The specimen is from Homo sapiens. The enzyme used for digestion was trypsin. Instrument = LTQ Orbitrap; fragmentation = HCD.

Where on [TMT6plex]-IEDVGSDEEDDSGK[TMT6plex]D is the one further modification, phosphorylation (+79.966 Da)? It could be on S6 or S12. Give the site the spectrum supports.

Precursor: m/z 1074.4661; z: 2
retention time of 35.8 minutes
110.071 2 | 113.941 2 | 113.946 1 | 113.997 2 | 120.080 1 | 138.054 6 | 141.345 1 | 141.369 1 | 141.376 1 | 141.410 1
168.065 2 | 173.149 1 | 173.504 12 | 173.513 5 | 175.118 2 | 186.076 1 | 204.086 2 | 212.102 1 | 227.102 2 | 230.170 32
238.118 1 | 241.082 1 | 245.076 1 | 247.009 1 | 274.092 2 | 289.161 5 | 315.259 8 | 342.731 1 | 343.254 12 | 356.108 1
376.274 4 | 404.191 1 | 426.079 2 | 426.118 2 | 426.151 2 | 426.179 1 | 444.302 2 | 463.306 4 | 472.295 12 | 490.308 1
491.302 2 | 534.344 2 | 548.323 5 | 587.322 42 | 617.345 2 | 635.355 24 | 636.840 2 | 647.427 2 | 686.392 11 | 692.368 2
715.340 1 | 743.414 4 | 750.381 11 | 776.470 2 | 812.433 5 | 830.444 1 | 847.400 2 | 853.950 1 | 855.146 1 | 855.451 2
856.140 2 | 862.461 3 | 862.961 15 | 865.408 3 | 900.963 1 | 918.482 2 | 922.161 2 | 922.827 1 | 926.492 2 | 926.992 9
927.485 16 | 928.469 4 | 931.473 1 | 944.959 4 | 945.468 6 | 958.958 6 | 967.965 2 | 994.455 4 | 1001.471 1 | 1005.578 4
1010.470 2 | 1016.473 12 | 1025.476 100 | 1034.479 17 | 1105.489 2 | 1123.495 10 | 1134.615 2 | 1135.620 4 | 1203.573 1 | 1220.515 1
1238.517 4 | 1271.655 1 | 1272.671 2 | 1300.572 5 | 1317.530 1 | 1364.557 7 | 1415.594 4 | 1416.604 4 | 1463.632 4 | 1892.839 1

The site turns out to be S6: [TMT6plex]-IEDVGS[Phospho]DEEDDSGK[TMT6plex]D. Ion(s) y4 at 635.355, y5 at 750.381 and y8 at 1123.495: match for S6, no match for S12.

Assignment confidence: 0.99
Fragment annotation: tag ion at 230.170, internal ED at 245.076, a1 at 315.259, b1 at 343.254, a2 at 444.302, b2 at 472.295, y2 at 491.302, y3 at 548.323, b3 at 587.322, y4-18 at 617.345, y4 at 635.355, b4 at 686.392, b5 at 743.414, y5 at 750.381, b6-98 at 812.433, y6-18 at 847.400, y6 at 865.408, b14-98^2 at 958.958, y7 at 994.455, precursor-98^2 at 1025.476, y8-18 at 1105.489, y8 at 1123.495, y9-18 at 1220.515, y9 at 1238.517, b10-98 at 1300.572, y11-98 at 1364.557, b11-98 at 1415.594, b11-98 isotope at 1416.604, y12-98 at 1463.632